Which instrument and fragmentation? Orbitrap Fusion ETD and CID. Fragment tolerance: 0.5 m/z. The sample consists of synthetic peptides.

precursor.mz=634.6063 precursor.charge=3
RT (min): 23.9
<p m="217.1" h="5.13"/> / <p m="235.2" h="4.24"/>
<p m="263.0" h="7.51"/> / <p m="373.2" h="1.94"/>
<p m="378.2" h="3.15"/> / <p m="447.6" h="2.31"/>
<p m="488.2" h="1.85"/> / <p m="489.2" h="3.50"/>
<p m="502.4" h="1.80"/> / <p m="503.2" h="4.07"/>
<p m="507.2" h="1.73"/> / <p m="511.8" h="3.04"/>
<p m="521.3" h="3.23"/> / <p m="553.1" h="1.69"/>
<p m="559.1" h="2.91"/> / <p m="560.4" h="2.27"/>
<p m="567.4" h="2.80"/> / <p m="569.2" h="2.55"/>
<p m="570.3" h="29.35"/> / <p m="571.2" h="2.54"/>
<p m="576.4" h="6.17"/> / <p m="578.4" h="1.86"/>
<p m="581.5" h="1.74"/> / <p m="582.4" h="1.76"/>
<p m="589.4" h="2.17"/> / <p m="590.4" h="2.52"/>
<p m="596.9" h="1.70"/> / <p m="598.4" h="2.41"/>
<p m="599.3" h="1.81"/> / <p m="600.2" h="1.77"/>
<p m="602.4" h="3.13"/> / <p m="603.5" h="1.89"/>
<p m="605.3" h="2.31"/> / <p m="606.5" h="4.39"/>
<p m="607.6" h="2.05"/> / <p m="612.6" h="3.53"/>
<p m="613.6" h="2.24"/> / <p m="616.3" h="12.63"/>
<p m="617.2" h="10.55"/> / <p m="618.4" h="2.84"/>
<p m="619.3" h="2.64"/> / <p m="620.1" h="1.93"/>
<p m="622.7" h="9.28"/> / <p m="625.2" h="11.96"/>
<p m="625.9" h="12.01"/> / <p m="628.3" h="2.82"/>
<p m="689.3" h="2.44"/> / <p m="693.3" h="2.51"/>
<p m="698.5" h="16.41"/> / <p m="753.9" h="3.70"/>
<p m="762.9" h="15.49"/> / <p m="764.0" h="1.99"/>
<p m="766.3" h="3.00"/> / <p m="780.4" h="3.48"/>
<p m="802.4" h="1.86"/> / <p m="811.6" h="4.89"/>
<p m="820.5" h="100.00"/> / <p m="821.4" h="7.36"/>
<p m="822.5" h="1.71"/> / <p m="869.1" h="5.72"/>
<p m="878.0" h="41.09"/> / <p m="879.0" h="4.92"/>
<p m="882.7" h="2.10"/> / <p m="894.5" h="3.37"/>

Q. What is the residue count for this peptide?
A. It contains 16 residues.

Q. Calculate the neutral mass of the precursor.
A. Subtract 1.00728 from the m/z and multiply the result by 3: 1900.797 Da.

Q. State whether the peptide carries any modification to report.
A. Modifications to report: none.

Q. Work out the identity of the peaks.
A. 521.3 y4; 693.3 y6 +GD; 780.4 y7 +S; 894.5 y8 +N; 511.8 y9^2 +Q; 576.4 y10^2 +E; 698.5 y12^2 +ED; 762.9 y13^2 +E; 820.5 y14^2 +D; 878.0 y15^2 +D; 263.0 b2 +FD; 378.2 b3 +D; 489.2 b4-H2O; 235.2 a2

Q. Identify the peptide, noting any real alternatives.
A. FDDEEDEQNSGDVFKK, 99%